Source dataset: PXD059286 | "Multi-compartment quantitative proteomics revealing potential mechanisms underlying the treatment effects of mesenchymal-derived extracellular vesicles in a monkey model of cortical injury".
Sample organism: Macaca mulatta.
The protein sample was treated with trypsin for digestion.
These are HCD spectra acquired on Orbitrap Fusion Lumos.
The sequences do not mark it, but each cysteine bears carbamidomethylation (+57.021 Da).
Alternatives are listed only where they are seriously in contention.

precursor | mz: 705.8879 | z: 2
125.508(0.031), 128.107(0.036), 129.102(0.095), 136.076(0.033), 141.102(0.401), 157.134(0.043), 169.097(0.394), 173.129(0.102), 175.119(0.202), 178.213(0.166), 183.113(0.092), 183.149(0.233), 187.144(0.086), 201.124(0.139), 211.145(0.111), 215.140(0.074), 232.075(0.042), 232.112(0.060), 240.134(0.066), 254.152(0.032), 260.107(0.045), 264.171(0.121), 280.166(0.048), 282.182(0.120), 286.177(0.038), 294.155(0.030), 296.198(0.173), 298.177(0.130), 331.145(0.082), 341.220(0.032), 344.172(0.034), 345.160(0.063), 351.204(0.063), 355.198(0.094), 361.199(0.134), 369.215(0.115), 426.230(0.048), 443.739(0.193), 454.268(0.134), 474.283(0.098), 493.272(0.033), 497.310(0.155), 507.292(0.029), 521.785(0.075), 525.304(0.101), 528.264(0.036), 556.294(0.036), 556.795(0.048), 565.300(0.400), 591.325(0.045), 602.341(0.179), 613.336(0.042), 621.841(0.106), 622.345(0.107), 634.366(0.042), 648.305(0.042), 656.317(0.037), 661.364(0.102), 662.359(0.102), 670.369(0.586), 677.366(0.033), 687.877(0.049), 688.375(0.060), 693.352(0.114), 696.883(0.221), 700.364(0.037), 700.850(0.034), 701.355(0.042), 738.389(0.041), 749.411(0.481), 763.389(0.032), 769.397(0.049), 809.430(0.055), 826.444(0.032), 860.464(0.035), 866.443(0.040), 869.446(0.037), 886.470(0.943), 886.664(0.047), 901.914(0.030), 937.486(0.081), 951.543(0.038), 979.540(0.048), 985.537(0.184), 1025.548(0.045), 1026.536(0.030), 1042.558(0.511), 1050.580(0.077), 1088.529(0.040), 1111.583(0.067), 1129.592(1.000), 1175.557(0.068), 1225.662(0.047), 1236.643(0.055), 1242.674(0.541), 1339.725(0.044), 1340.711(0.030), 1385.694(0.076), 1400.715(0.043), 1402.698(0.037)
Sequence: APLSGVHFQLWR
Estimated probability: 0.99
Other candidates: none
Monoisotopic mass: 1409.7568 Da
Error: +3.1 ppm
Explained intensity: 79%
Cleavages seen: 11 of 11
Neutral mass: 1409.761 Da
Identified fragments:
- y9, 1129.592
- y6, 886.470
- y11 2+, 670.369
- y10, 1242.674
- y8, 1042.558
- y5, 749.411
- a2, 141.102
- y9 2+, 565.300
- b2, 169.097
- internal-PL-CO, 183.149
- precursor-H2O 2+, 696.883
- y1, 175.119
- y6 2+, 443.739
- y7, 985.537
- y4, 602.341
- a6, 497.310
- internal-LS, 201.124
- internal-PLSGV, 454.268
- y2, 361.199
- internal-PLS, 298.177
- b3-H2O, 264.171
- b3, 282.182
- b4, 369.215
- internal-PL, 211.145
- y10 2+ isotope, 622.345
- y10 2+, 621.841
- y11-H2O 2+, 661.364
- b7, 662.359
- internal-LS-CO, 173.129
- b6, 525.304
- y3, 474.283
- internal-PLSG, 355.198
- internal-LS-H2O, 183.113
- b9, 937.486
- b10, 1050.580
- y8 2+, 521.785
- y9-H2O, 1111.583
- b4-H2O, 351.204
- b11, 1236.643
- b8, 809.430
- y9-H2O 2+ isotope, 556.795
- internal-PLS-H2O, 280.166
- b5, 426.230
- internal-PLSGVH, 591.325
- y11, 1339.725
- a7, 634.366
- y6-NH3, 869.446
- y9-H2O 2+, 556.294
- y2-NH3, 344.172
- y7 2+, 493.272
- a4, 341.220
- internal-GVH, 294.155
- b6-H2O, 507.292